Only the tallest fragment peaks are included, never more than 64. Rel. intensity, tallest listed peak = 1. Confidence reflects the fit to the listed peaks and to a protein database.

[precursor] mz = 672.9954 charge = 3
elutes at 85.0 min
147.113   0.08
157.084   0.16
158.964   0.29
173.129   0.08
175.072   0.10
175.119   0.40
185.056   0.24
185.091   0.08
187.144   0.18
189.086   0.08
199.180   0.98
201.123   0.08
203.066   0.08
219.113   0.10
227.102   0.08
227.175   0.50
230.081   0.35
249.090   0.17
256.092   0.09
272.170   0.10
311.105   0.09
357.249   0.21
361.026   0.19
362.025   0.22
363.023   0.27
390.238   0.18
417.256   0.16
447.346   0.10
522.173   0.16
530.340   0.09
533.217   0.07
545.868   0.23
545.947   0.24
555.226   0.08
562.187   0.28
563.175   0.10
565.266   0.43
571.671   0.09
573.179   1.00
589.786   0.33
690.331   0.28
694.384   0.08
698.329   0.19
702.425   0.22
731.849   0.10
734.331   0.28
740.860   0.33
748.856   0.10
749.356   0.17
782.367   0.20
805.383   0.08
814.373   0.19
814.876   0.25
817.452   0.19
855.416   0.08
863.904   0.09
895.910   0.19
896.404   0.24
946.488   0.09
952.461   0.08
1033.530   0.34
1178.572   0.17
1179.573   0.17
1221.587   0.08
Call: LLYM[+15.9949]TGTGMSEDTALNKR (prob. 75%) or LLYMTGTGM[+15.9949]SEDTALNKR (prob. 20%)
Measured neutral mass: 2015.964 Da
Annotated peaks under the best match: {"y1": 175.12, "y3": 417.26, "y4": 530.34, "y6": 702.43, "y7": 817.45, "y8": 946.49, "y9": 1033.53, "y11": 1221.59, "y13^2+": 690.33, "y14^2+": 740.86, "y15^2+": 814.37, "y16^2+": 895.91, "b2": 227.18, "b3": 390.24, "y14-H2O^2+": 731.85, "y16-CH4SO^2+": 863.90, "a2": 199.18, "y15^2+ M+1": 814.88, "y16^2+ M+1": 896.40}

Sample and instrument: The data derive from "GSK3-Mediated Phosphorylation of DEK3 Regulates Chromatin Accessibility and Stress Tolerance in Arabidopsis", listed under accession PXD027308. The sample is from Arabidopsis thaliana. Experimental condition: material: seedling nuclei; time: 10 days old; genotype: DEK3 T313D-GFP (phospho-mimic); treatment: GFP immunoprecipitation; extract: anti-GFP pull-down of cross-linked nuclear extract. The peptides come from proteins digested with trypsin. MS2 spectra: HCD, acquired on Q Exactive.